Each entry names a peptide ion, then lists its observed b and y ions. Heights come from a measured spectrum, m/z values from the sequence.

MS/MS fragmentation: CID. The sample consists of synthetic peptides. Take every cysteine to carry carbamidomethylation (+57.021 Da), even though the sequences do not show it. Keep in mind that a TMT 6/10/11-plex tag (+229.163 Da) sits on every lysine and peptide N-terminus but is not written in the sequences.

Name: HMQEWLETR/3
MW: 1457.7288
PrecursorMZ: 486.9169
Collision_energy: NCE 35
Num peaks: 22
175.12 40 y1
249.64 30 b2²⁺
276.17 729 y2
313.67 559 b3²⁺
352.69 110 y5²⁺
367.23 509 b1
378.19 999 b4²⁺
405.21 589 y3
417.21 20 y6²⁺
471.23 989 b5²⁺
498.27 290 b2
518.29 879 y4
527.77 300 b6²⁺
546.76 100 y8²⁺
592.29 290 b7²⁺
626.33 150 b3
642.82 90 b8²⁺
704.37 579 y5
755.37 380 b4
833.42 380 y6
941.45 70 b5
961.47 30 y7

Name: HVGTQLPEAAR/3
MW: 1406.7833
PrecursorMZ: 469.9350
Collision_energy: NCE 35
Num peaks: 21
175.12 10 y1
262.16 20 b3²⁺
272.15 280 y5²⁺
312.69 50 b4²⁺
317.19 50 y3
328.69 40 y6²⁺
367.23 340 b1
376.72 629 b5²⁺
433.26 569 b6²⁺
443.24 20 y8²⁺
446.24 60 y4
521.29 20 y10²⁺
523.32 20 b3
543.29 999 y5
546.31 30 b8²⁺
617.34 10 b10²⁺
624.37 40 b4
656.37 120 y6
752.43 50 b5
784.43 20 y7
865.51 90 b6

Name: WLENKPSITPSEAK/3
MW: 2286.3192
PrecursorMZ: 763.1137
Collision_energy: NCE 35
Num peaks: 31
376.28 197 y1
380.72 39 y5²⁺
416.25 171 b1
447.31 394 y2
529.33 118 b2
531.31 26 y8²⁺
565.34 999 b5²⁺
576.36 92 y3
579.83 26 y9²⁺
613.87 66 b6²⁺
657.38 486 b7²⁺
658.38 302 b3
663.39 118 y4
713.93 605 b8²⁺
758.46 26 y10²⁺
760.44 13 y5
772.42 66 b4
815.48 342 y11²⁺
856.49 66 b11²⁺
861.49 486 y6
880.00 145 y12²⁺
921.01 302 b12²⁺
936.55 237 y13²⁺
956.53 158 b13²⁺
974.57 105 y7
1061.60 53 y8
1129.68 92 b5
1158.66 447 y9
1313.76 13 b7
1426.85 26 b8
1527.89 39 b9

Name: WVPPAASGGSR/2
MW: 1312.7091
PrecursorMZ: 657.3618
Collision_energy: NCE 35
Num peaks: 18
262.15 20 y2
376.19 50 y4
400.21 20 y9²⁺
416.25 370 b1
463.23 10 y5
515.32 599 b2
534.26 30 y6
605.30 30 y7
612.37 30 b3
702.35 50 y8
780.46 20 b5
799.41 999 y9
851.50 30 b6
898.47 280 y10
938.53 30 b7
995.55 10 b8
1052.57 40 b9
1139.60 40 b10

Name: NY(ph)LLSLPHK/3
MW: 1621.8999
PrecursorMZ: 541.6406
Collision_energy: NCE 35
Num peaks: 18
257.17 470 y2²⁺
305.70 999 y3²⁺
344.21 10 b1
362.24 230 y4²⁺
376.28 390 y1
405.76 180 y5²⁺
462.30 10 y6²⁺
513.33 240 y2
518.84 30 y7²⁺
587.24 40 b2
610.39 569 y3
624.32 60 b8²⁺
700.33 140 b3
723.47 20 y4
810.50 10 y5
813.41 140 b4
900.44 80 b5
1013.53 100 b6

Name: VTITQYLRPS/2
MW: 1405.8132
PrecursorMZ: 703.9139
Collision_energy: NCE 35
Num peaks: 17
203.10 10 y2
329.24 110 b1
359.20 20 y3
430.29 100 b2
472.29 30 y4
543.37 100 b3
602.87 999 b8²⁺
635.35 40 y5
644.42 60 b4
651.39 190 b9²⁺
763.41 40 y6
772.48 190 b5
864.46 180 y7
935.54 170 b6
977.54 90 y8
1048.62 100 b7
1078.59 390 y9

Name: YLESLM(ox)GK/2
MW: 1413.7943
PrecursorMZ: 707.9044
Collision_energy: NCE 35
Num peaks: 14
376.28 180 y1
393.23 559 b1
433.30 410 y2
506.32 420 b2
580.33 280 y3
635.36 999 b3
693.42 160 y4
722.39 240 b4
780.45 639 y5
835.48 430 b5
909.49 400 y6
982.51 200 b6
1022.58 460 y7
1039.53 160 b7

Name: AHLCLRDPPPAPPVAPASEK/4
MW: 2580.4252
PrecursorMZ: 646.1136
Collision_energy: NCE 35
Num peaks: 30
365.87 10 b7³⁺
376.28 90 y1
380.72 470 y5²⁺
416.24 100 y6²⁺
486.60 50 b11³⁺
505.32 80 y2
518.95 120 b12³⁺
548.30 60 b7²⁺
551.35 30 b3
562.83 240 y9²⁺
584.33 350 b14³⁺
592.35 180 y3
596.83 10 b8²⁺
598.35 10 y10²⁺
608.00 999 b15³⁺
624.36 20 y16³⁺
663.39 80 y4
664.03 80 b17³⁺
693.05 90 b18³⁺
729.40 899 b11²⁺
736.06 120 b19³⁺
743.93 20 y13²⁺
760.44 410 y5
761.08 120 y19³⁺
777.92 30 b12²⁺
831.48 30 y6
875.98 250 b14²⁺
911.50 999 b15²⁺
1027.60 20 y8
1095.59 20 b7

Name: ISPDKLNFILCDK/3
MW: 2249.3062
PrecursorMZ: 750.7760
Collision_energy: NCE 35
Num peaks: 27
343.25 170 b1
376.28 509 y1
430.29 110 b2
491.30 120 y2
500.32 100 b5²⁺
556.86 110 b6²⁺
613.88 310 b7²⁺
626.35 10 y8²⁺
642.37 549 b4
651.33 400 y3
687.41 519 b8²⁺
743.96 220 b9²⁺
764.42 400 y4
800.50 270 b10²⁺
804.98 999 y9²⁺
877.50 200 y5
880.51 120 b11²⁺
911.02 310 y11²⁺
938.03 889 b12²⁺
954.54 539 y12²⁺
999.62 10 b5
1024.57 100 y6
1112.71 20 b6
1138.61 70 y7
1251.70 30 y8
1486.90 10 b9
1599.99 10 b10

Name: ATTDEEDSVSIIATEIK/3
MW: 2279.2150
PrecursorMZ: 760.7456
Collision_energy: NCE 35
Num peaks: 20
376.28 566 y1
489.36 999 y2
601.88 33 y9²⁺
618.40 166 y3
702.91 33 y11²⁺
719.45 216 y4
747.37 133 b5
767.43 67 y12²⁺
790.49 150 y5
831.95 300 y13²⁺
876.41 17 b6
889.47 117 y14²⁺
903.57 83 y6
991.44 33 b7
1016.66 17 y7
1103.69 17 y8
1177.54 67 b9
1264.57 17 b10
1377.66 33 b11
1490.74 17 b12

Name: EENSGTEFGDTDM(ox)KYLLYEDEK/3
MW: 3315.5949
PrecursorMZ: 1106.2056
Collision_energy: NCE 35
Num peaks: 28
376.28 166 y1
488.26 83 b2
505.32 500 y2
620.35 250 y3
749.39 166 y4
847.40 83 b6
903.49 999 y10²⁺
912.45 250 y5
976.44 333 b7
1008.47 166 b14²⁺
1011.53 500 y12²⁺
1025.54 250 y6
1090.00 166 b15²⁺
1097.55 83 y14²⁺
1138.62 250 y7
1146.54 166 b16²⁺
1171.09 500 y15²⁺
1180.53 83 b9
1203.08 250 b17²⁺
1284.61 250 b18²⁺
1286.13 83 y17²⁺
1295.56 666 b10
1301.68 166 y8
1349.14 250 b19²⁺
1406.65 999 b20²⁺
1415.18 166 y20²⁺
1471.17 250 b21²⁺
1511.63 833 b12

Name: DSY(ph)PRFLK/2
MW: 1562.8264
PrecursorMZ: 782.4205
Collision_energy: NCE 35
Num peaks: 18
345.20 410 b1
376.28 280 y1
432.23 60 b2
445.29 50 y5²⁺
464.71 10 b5²⁺
489.36 170 y2
538.24 30 b6²⁺
566.81 30 y6²⁺
610.33 999 y7²⁺
636.43 270 y3
675.26 80 b3
792.53 10 y4
889.58 360 y5
928.41 80 b5
1075.48 70 b6
1132.61 40 y6
1188.57 180 b7
1219.64 340 y7

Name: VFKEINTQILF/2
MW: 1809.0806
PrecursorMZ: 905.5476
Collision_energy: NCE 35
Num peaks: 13
538.35 20 b5²⁺
595.37 60 b6²⁺
645.89 80 b7²⁺
709.92 789 b8²⁺
766.47 999 b9²⁺
823.01 739 b10²⁺
833.56 20 b3
962.61 30 b4
1075.69 40 b5
1189.73 30 b6
1290.78 20 b7
1418.84 20 b8
1481.86 20 y10